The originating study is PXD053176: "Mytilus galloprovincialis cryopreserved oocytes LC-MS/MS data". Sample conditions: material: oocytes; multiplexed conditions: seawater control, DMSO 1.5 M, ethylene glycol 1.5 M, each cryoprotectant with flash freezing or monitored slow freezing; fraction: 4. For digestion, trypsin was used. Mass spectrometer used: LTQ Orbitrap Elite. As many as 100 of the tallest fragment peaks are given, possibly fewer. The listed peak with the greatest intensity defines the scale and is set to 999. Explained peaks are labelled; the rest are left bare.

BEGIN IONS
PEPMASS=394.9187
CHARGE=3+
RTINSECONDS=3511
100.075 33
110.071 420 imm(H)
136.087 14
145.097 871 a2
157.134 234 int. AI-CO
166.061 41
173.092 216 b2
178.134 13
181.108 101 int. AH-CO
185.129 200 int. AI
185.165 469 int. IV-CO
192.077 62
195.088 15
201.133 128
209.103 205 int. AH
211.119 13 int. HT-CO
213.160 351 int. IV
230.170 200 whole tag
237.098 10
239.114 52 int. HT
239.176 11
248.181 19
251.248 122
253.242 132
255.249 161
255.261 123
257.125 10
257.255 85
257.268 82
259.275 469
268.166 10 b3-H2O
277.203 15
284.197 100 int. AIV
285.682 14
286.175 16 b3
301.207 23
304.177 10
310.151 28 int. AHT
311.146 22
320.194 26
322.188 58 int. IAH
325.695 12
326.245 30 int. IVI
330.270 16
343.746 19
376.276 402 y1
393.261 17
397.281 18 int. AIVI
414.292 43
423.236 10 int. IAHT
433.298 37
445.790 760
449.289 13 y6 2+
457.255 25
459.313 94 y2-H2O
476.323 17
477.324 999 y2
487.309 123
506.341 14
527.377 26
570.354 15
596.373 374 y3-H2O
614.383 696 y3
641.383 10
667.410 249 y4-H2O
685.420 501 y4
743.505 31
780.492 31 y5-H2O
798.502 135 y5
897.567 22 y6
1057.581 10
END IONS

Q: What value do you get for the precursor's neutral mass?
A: A neutral mass of 1181.734 Da follows from (m/z − 1.00728) × 3.

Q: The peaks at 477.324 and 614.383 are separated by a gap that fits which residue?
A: Difference 137.059, in line with histidine (H) (residue mass 137.059).

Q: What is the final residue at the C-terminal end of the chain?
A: That is lysine (K).

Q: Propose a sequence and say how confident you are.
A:
1) TAIVIAHTK(+229.16) | very high

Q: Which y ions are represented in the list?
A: y1, y2, y3, y4, y5 and y6.